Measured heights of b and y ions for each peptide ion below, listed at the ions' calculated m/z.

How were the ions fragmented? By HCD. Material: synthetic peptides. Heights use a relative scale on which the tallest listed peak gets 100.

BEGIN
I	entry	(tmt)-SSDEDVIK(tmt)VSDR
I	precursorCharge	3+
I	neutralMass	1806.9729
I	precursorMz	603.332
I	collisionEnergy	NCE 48
(175.119 100) <y1>;
(763.331 51) <b5>;
(519.261 30) <b3>;
(317.202 12) <b1>;
(862.399 10) <b6>;
(377.178 9) <y3>;
(476.246 8) <y4>;
(648.304 8) <b4>;
(523.332 7) <y7^2>;
(404.234 6) <b2>;
(290.146 5) <y2>;
(975.483 4) <b7>;
(666.874 3) <b8^2>;
(417.256 2) <y5^2>;
(645.367 2) <y9^2>;
(817.438 2) <b11^2>;
(833.504 2) <y5>;
(473.798 1) <y6^2>;
(946.588 1) <y6>
END

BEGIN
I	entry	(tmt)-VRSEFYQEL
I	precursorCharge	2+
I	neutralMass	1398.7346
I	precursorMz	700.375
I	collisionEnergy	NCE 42
(351.211 100) <b4^2>;
(570.306 47) <b7^2>;
(701.414 42) <b4>;
(424.745 39) <b5^2>;
(506.277 36) <b6^2>;
(848.483 34) <b5>;
(132.102 32) <y1>;
(1011.546 28) <b6>;
(329.239 14) <b1>;
(634.827 13) <b8^2>;
(485.340 9) <b2>;
(1139.605 9) <b7>;
(572.372 5) <b3>;
(389.203 1) <y3>
END

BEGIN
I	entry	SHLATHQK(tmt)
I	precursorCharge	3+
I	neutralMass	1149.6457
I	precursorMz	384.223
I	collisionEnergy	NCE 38
(225.098 100) <b2>;
(504.334 85) <y2>;
(376.276 77) <y1>;
(321.200 48) <y3^2>;
(338.182 22) <b3>;
(641.393 9) <y3>;
(407.243 8) <y5^2>;
(371.724 7) <y4^2>;
(463.785 6) <y6^2>;
(409.219 5) <b4>;
(510.267 3) <b5>;
(742.441 3) <y4>
END

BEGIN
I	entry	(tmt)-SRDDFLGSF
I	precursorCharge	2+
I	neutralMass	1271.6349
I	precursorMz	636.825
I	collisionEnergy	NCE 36
(352.182 100) <b4^2>;
(166.086 29) <y1>;
(510.769 23) <b7^2>;
(703.357 21) <b4>;
(425.716 19) <b5^2>;
(482.258 17) <b6^2>;
(554.285 17) <b8^2>;
(253.118 15) <y2>;
(850.426 11) <b5>;
(1020.531 10) <b7>;
(963.510 6) <b6>;
(310.140 3) <y3>;
(588.330 3) <b3>;
(473.303 2) <b2>;
(1107.563 2) <b8>;
(317.202 1) <b1>;
(423.224 1) <y4>
END

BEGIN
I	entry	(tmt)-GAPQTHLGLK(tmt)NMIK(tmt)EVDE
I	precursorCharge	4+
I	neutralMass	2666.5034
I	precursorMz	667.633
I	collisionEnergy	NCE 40
(358.229 100) <b2>;
(684.388 87) <b5>;
(583.340 74) <b4>;
(867.497 38) <y11^2>;
(411.227 34) <b6^2>;
(924.039 20) <y12^2>;
(848.456 15) <y5>;
(496.280 13) <b8^2>;
(467.769 11) <b7^2>;
(525.984 11) <b11^3>;
(287.192 8) <b1>;
(788.472 8) <b11^2>;
(455.282 7) <b3>;
(782.444 7) <y9^2>;
(821.447 7) <b6>;
(961.540 6) <y6>;
(148.060 5) <y1>;
(838.987 5) <y10^2>;
(662.048 4) <y13^3>;
(992.569 4) <y13^2>;
(1092.581 4) <y7>;
(1206.624 4) <y8>;
(263.087 3) <y2>;
(487.970 3) <b10^3>;
(569.664 3) <b12^3>;
(607.359 3) <b13^3>;
(1043.093 3) <y14^2>;
(552.822 2) <b9^2>;
(726.445 2) <b14^3>;
(731.451 2) <b10^2>;
(770.768 2) <y16^3>
END